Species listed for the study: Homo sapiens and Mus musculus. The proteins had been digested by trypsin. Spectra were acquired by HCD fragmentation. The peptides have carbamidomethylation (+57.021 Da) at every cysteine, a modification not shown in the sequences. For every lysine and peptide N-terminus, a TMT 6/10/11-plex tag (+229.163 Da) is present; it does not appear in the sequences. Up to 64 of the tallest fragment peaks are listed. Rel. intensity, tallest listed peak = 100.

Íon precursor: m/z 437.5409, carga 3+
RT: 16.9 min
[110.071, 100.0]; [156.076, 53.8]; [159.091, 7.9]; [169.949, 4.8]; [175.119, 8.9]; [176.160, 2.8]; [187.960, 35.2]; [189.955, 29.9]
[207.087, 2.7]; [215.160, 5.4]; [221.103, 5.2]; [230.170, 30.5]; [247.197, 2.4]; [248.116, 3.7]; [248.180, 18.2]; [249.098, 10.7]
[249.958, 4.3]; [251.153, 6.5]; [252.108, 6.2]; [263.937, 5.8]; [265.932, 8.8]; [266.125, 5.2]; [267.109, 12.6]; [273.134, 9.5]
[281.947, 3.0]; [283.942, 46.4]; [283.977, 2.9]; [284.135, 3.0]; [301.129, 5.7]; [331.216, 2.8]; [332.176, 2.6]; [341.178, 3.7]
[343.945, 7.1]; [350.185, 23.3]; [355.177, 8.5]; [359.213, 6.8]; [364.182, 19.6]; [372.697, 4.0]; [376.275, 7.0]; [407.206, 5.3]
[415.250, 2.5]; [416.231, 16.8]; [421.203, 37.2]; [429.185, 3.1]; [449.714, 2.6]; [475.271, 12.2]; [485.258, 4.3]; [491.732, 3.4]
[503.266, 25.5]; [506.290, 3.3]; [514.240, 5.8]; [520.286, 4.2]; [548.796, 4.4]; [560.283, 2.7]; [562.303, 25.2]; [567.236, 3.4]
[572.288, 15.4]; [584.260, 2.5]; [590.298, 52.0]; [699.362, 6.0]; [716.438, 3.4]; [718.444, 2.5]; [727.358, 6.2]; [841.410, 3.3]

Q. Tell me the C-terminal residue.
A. Residue: histidine (H).

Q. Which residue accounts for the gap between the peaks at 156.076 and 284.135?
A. The separation is 128.059, consistent with glutamine (Q) at residue mass 128.059.

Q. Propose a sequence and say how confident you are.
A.
1) EGSSHNWQH (secure)

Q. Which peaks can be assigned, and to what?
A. 110.071 is imm. H; 156.076 is y1; 159.091 is imm. W; 230.170 is whole tag; 252.108 is internal HN; 266.125 is y2-H2O; 267.109 is y2-NH3; 273.134 is internal NW-CO; 284.135 is y2; 301.129 is internal NW; 331.216 is a1; 355.177 is b5-H2O++; 359.213 is b1; 364.182 is b5++; 416.231 is b2; 421.203 is b6++; 429.185 is internal NWQ; 475.271 is a3; 485.258 is b3-H2O; 503.266 is b3; 514.240 is b7++; 562.303 is a4; 567.236 is y4-NH3; 572.288 is b4-H2O; 584.260 is y4; 590.298 is b4; 699.362 is a5; 727.358 is b5; 841.410 is b6